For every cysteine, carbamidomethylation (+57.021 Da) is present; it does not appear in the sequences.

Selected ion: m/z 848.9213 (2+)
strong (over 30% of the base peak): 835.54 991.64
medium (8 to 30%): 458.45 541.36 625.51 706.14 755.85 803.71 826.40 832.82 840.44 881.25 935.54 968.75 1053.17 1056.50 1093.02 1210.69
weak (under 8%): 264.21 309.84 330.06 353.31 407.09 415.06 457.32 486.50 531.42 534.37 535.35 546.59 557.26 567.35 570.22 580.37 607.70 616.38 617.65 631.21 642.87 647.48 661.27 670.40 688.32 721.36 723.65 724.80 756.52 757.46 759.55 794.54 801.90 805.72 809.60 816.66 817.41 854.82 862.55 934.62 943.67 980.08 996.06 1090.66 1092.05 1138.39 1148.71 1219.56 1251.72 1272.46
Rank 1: DASGDLFGVPMEAFLK (0.99)
PTMs: none | Molecular formula: C77H117N17O24S | Backbone bonds with an ion: 6 of 15 | Neutral mass: 1695.828 Da
Peaks accounted for:
835.54,y7
991.64,y9
706.14,b7
755.85,y14(2+)
541.36,b6-H2O
862.55,b9
1219.56,b12
1251.72,y11
721.36,y6-NH3
688.32,b7-H2O
1090.66,b11

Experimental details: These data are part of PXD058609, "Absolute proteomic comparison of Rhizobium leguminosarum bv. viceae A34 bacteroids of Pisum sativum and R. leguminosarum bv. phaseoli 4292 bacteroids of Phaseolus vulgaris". Conditions of this sample: material: root nodule bacteroids. The protein sample was treated with trypsin for digestion. Fragmentation by CID; spectra measured on LTQ Orbitrap. Fragment masses are of low resolution, good to about 0.5 m/z.